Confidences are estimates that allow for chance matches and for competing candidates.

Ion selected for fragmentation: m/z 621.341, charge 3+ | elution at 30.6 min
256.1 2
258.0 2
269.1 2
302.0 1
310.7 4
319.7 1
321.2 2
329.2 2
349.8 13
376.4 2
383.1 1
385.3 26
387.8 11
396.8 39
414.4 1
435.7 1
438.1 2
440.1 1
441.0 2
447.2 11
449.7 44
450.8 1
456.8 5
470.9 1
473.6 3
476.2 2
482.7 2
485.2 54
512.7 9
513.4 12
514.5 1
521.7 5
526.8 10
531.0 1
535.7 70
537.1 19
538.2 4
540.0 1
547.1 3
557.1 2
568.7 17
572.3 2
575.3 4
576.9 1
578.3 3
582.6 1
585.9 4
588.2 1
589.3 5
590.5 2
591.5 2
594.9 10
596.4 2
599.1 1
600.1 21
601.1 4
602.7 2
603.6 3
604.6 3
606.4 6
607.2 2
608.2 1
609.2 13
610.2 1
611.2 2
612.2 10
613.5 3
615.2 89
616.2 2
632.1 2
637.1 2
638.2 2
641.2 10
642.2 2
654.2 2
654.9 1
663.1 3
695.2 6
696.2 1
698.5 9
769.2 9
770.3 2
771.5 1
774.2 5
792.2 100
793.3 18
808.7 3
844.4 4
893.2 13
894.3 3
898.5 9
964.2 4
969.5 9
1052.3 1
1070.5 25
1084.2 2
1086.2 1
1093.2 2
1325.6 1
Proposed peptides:
1. [TMT6plex]-IAVQGAEATPGTPGHAR [99%]
Chemical formula: C77[13C]4H133N24[15N]O25; Calculated mass: 1861.0009 Da; Taxon: Mus musculus; Order not fixed by the main ion series: I1-V3, P13-A16
What each peak is: y5 = 537.1, y5 2+ = 269.1, y6 = 638.2, y7 = 695.2, y8 = 792.2, y8 2+ = 396.8, y9 = 893.2, y9 2+ = 447.2, y10 = 964.2, y10 2+ = 482.7, y11 2+ = 547.1, b3 = 513.4, b4 = 641.2, b5 = 698.5, b5 2+ = 349.8, b6 = 769.2, b6 2+ = 385.3, b7 = 898.5, b7 2+ = 449.7, b8 = 969.5, b9 = 1070.5, b9 2+ = 535.7, b16 2+ = 844.4, y8-H2O 2+ = 387.8, b9-H2O 2+ = 526.8, b10-H2O 2+ = 575.3, b12-H2O 2+ = 654.2, a3 or b8 2+ = 485.2, precursor-H2O 3+ = 615.2, b3 M+1 = 514.5, y5 M+1 = 538.2, b4 M+1 = 642.2, y7 M+1 = 696.2, b6 M+1 = 770.3, y8 M+1 = 793.3, y9 M+1 = 894.3

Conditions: Source organism: Mus musculus. The proteins were cleaved with trypsin. Fragmentation was carried out by CID. Low-resolution MS/MS; allow 0.5 m/z on fragment masses.